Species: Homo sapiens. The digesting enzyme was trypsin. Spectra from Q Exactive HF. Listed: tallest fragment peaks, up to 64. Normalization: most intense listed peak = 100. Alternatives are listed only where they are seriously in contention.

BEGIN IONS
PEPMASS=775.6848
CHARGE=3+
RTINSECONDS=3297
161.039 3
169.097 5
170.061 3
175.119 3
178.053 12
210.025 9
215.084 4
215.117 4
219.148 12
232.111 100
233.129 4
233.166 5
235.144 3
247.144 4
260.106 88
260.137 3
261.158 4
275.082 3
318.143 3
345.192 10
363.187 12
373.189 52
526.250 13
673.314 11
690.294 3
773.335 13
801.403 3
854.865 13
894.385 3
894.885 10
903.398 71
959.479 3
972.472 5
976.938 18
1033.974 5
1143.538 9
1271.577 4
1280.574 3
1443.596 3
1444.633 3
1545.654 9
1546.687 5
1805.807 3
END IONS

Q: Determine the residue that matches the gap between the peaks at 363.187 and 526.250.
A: With a residue mass of 163.063, tyrosine (Y) matches the gap of 163.063.

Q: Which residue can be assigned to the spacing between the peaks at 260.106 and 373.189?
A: Gap: 113.083 | Match: leucine or isoleucine (L/I) | Residue mass: 113.084

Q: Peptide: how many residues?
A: Residue count: 20.

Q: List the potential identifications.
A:
1. C(+57.02)VLFPYGGC(+57.02)QGNGNKFYSEK [confident, 99%]

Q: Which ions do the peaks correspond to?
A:
232.111: a2
233.166: internal LF-CO
260.106: b2
261.158: internal LF
275.082: internal GGC(+57.02)
318.143: internal PYG
345.192: a3
363.187: y3
373.189: b3
526.250: y4
673.314: y5
773.335: y14 2+
801.403: y6
854.865: y15 2+
894.385: y16-H2O 2+
894.885: y16-NH3 2+
903.398: y16 2+
972.472: y8
976.938: y17 2+
1143.538: y10
1271.577: y11
1545.654: y14
1805.807: y16

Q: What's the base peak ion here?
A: Peak at m/z 232.111, assigned a2: the first 2 residues (CV), charge 1+, minus CO.